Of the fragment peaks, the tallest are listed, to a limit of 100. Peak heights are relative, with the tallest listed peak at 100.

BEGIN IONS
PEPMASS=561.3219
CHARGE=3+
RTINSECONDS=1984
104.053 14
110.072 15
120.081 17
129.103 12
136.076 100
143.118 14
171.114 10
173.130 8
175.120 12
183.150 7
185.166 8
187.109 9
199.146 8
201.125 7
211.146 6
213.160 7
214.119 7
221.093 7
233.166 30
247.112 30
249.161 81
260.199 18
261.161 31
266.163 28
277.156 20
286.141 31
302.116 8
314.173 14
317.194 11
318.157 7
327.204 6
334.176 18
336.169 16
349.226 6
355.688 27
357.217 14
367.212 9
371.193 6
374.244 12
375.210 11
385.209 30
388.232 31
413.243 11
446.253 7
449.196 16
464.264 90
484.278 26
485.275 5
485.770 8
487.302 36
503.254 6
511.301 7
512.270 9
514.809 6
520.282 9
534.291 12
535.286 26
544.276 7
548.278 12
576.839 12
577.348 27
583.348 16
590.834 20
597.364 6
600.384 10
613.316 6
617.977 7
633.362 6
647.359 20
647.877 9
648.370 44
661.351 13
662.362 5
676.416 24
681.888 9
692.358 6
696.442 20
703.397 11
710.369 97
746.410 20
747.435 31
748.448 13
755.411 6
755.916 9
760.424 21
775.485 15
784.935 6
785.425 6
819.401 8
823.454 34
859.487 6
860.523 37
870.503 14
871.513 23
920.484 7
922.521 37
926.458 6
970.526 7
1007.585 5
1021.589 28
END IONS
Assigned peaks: 136.076 (Y immonium) | 710.369 (y(6)) | 464.264 (int. PTHK) | 249.161 (a(2)) | 922.521 (y(8)) | 823.454 (y(7)) | 286.141 (int. GLD) | 247.112 (y(2)) | 385.209 (int. GLDV) | 1021.589 (y(9)) | 355.688 (y(6)^2) | 760.424 (b(7)) | 277.156 (b(2)) | 334.176 (b(3)) | 336.169 (int. PTH) | 110.072 (H immonium) | 314.173 (int. DVV) | 104.053 (M immonium) | 661.351 (b(6)) | 413.243 (int. DVVV) | 375.210 (y(3)) | 703.397 (y(13)^2) | 512.270 (y(4)) | 367.212 (int. THK) | 511.301 (y(9)^2) | 318.157 (int. PTH-H2O) | 544.276 (b(5)-H2O) | 692.358 (y(6)-H2O) | 613.316 (y(5)) | 859.487 (b(8)) | 633.362 (a(6)) | 784.935 (y(14)^2)
Candidate peptides:
#1 IYGLDVVVIPTHKPM (prob. 99%)
Modifications: none
Molecular formula: C79H128N18O20S
Explained intensity: 46%
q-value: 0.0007
Protein match: Protein translocase subunit SecA (secA, A0A1M6BYY3)
Protein positions: 384-398
Measured neutral mass: 1680.944 Da
Stretches of unproven order: L4-V6, P14-M15

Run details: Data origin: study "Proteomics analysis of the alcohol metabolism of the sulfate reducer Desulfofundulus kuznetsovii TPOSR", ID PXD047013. The biological source of the sample is Desulfofundulus sp. TPOSR. The sample: strain: TPOSR (DSM 110707); genome: GCF_011393055.1; material: cells; treatment: lactate (20 mM) as electron donor; time: mid-exponential phase. The digesting enzyme was trypsin. How were the spectra acquired? On Orbitrap Exploris 480, using HCD.